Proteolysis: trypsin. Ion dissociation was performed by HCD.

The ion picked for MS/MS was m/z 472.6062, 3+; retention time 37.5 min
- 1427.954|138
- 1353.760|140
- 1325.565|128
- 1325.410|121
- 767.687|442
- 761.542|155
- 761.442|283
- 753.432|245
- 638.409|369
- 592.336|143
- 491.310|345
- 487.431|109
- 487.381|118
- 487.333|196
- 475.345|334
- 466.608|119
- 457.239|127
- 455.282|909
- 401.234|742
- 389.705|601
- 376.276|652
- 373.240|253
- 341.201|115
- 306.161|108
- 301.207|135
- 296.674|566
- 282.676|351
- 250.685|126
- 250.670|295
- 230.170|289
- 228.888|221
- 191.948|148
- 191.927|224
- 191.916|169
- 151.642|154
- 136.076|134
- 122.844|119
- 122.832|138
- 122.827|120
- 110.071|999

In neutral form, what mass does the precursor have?
The expression (m/z − 1.00728) × 3 evaluates to 1414.797 Da.

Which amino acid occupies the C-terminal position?
That is lysine (K).

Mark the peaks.
m/z 110.071: immonium H
m/z 136.076: immonium Y
m/z 230.170: whole tag
m/z 296.674: b4++
m/z 301.207: b1+
m/z 376.276: y1+
m/z 389.705: b6++
m/z 455.282: b3+
m/z 466.608: precursor-H2O+++
m/z 475.345: y2+
m/z 592.336: b4+
m/z 638.409: y3+
m/z 753.432: y4+

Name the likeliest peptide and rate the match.
1. [+229.1629]-APGHADYVK[+229.1629]	near certain, 99%

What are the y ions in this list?
y1, y2, y3 and y4.